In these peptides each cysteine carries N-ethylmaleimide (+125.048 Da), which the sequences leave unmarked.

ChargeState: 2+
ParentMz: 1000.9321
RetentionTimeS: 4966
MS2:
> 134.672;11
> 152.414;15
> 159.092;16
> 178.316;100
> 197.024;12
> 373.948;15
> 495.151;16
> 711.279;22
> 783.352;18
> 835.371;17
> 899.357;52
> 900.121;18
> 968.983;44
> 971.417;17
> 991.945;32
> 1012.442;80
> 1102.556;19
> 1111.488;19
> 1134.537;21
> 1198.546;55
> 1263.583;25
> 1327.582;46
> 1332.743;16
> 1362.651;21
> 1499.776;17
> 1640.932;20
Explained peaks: y(5) (711.28) | y(7) +ST (899.36) | y(8) +L (1012.44) | y(10) +SV (1198.55) | y(11) +E (1327.58) | y(10)-CH4SO (1134.54) | y(11)-CH4SO (1263.58) | y(12)-CH4SO (1362.65) | b(9)-H2O (971.42) | imm W (159.09)
First choice: WSEGDVESVLSTMEEM[Oxidation]R
Confidence: 0.60
Next best: WSEGDVESVLSTM[Oxidation]EEMR (0.30)
Measured neutral mass: 1999.850 Da

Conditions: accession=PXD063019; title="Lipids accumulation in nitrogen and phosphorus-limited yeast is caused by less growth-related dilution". Species listed for the study: Yarrowia lipolytica and Rhodotorula toruloides. Sample conditions: strain: IFO0880; material: cells; method: label-free data-dependent acquisition, Orbitrap Fusion Lumos. Enzyme: trypsin. The method of fragmentation was HCD.